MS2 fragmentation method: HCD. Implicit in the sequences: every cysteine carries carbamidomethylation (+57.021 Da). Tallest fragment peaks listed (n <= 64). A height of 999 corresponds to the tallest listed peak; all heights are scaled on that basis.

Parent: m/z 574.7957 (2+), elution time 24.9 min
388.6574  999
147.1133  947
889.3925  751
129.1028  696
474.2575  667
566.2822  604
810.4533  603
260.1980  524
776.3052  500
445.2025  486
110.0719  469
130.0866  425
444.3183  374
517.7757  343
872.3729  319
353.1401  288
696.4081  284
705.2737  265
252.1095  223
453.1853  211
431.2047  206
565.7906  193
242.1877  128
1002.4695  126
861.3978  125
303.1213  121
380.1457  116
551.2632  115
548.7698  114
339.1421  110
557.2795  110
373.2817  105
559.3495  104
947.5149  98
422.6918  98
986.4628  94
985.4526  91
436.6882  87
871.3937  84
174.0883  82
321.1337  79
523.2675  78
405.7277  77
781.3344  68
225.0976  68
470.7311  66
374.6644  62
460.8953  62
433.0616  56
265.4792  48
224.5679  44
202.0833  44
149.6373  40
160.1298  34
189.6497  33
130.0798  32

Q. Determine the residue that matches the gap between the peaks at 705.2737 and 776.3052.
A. A difference of 71.0315 is observed; it matches alanine (A), residue mass 71.0371.

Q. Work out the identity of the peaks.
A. 110.0719 -> H immonium, 129.1028 -> y1-H2O, 130.0866 -> y1-NH3, 147.1133 -> y1, 174.0883 -> a2, 202.0833 -> b2, 225.0976 -> internal SH, 242.1877 -> y2-H2O, 252.1095 -> internal HN, 260.1980 -> y2, 321.1337 -> b3-H2O, 339.1421 -> b3, 353.1401 -> b6²⁺, 373.2817 -> y3, 380.1457 -> b7-NH3²⁺, 388.6574 -> b7²⁺, 405.7277 -> y7²⁺, 436.6882 -> b8-NH3²⁺, 444.3183 -> y4, 445.2025 -> b8²⁺, 453.1853 -> b4, 474.2575 -> y8²⁺, 517.7757 -> y9²⁺, 559.3495 -> y5, 565.7906 -> parent-H2O²⁺, 566.2822 -> parent-NH3²⁺, 696.4081 -> y6, 705.2737 -> b6, 776.3052 -> b7, 810.4533 -> y7, 861.3978 -> a8, 871.3937 -> b8-H2O, 872.3729 -> b8-NH3, 889.3925 -> b8, 947.5149 -> y8, 985.4526 -> b9-NH3, 986.4628 -> b9-NH3 iso1, 1002.4695 -> b9

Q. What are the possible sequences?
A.
1. NSHNHDALLK (prob. 0.99)

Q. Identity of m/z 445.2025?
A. The peak at m/z 445.2025 belongs to b8²⁺, i.e. the first 8 residues (NSHNHDAL), charge 2+.